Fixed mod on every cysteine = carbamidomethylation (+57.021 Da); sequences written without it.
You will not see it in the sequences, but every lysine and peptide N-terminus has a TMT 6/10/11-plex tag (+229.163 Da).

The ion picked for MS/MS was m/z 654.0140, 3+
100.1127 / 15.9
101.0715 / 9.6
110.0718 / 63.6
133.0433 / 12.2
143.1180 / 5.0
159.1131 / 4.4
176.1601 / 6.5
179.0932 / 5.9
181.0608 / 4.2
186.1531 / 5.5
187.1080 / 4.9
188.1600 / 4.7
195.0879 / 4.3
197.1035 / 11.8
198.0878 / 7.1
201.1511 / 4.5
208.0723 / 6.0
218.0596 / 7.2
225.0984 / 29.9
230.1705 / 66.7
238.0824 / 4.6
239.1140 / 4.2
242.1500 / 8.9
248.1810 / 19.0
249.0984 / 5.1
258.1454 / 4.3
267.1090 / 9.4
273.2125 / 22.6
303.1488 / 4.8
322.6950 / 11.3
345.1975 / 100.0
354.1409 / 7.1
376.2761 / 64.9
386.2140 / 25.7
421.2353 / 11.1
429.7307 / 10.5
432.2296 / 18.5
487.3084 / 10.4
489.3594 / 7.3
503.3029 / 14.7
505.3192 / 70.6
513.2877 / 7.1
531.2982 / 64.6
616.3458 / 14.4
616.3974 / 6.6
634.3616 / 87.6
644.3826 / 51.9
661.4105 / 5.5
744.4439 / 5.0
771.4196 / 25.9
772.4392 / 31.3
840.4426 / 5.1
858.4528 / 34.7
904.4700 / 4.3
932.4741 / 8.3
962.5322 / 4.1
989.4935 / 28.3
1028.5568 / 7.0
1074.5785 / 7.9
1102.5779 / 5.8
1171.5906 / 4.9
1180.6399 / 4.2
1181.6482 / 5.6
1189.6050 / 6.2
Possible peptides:
#1 N[Deamidated]SVLQCGISHEEK: 99%
Modifications: deamidation on N1; Elemental formula: C77[13C]8H140N20[15N]2O28S; Precursor mass error: +3.3 ppm; Explained intensity: 84%; Backbone bonds with an ion: 12 of 12; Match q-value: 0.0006; Source protein: AMP deaminase 1 (Ampd1, Q3V1D3); Position in protein: 683-695; Order not fixed by the main ion series: none
Assignments:
100.1127 / 15.9 <?>
101.0715 / 9.6 <Q immonium>
110.0718 / 63.6 <H immonium>
133.0433 / 12.2 <C(cam) immonium>
143.1180 / 5.0 <?>
159.1131 / 4.4 <internal SV-CO>
176.1601 / 6.5 <?>
179.0932 / 5.9 <?>
181.0608 / 4.2 <?>
186.1531 / 5.5 <?>
187.1080 / 4.9 <internal SV>
188.1600 / 4.7 <?>
195.0879 / 4.3 <?>
197.1035 / 11.8 <internal SH-CO>
198.0878 / 7.1 <?>
201.1511 / 4.5 <?>
208.0723 / 6.0 <?>
218.0596 / 7.2 <internal CG>
225.0984 / 29.9 <internal SH>
230.1705 / 66.7 <tag ion>
238.0824 / 4.6 <?>
239.1140 / 4.2 <internal HE-CO>
242.1500 / 8.9 <internal LQ>
248.1810 / 19.0 <?>
249.0984 / 5.1 <internal HE-H2O>
258.1454 / 4.3 <internal GIS>
267.1090 / 9.4 <internal HE>
273.2125 / 22.6 <?>
303.1488 / 4.8 <?>
322.6950 / 11.3 <?>
345.1975 / 100.0 <b1>
354.1409 / 7.1 <internal SHE>
376.2761 / 64.9 <y1>
386.2140 / 25.7 <y4++>
421.2353 / 11.1 <?>
429.7307 / 10.5 <y5++>
432.2296 / 18.5 <b2>
487.3084 / 10.4 <y2-H2O>
489.3594 / 7.3 <?>
503.3029 / 14.7 <a3>
505.3192 / 70.6 <y2>
513.2877 / 7.1 <b3-H2O>
531.2982 / 64.6 <b3>
616.3458 / 14.4 <y3-H2O>
616.3974 / 6.6 <?>
634.3616 / 87.6 <y3>
644.3826 / 51.9 <b4>
661.4105 / 5.5 <?>
744.4439 / 5.0 <a5>
771.4196 / 25.9 <y4>
772.4392 / 31.3 <b5>
840.4426 / 5.1 <y5-H2O>
858.4528 / 34.7 <y5>
904.4700 / 4.3 <?>
932.4741 / 8.3 <b6>
962.5322 / 4.1 <?>
989.4935 / 28.3 <b7>
1028.5568 / 7.0 <y7>
1074.5785 / 7.9 <a8>
1102.5779 / 5.8 <b8>
1171.5906 / 4.9 <b9-H2O>
1180.6399 / 4.2 <?>
1181.6482 / 5.6 <?>
1189.6050 / 6.2 <b9>

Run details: The sample was prepared from Mus musculus. Cleavage enzyme: trypsin. Instrument = Q Exactive; fragmentation = HCD.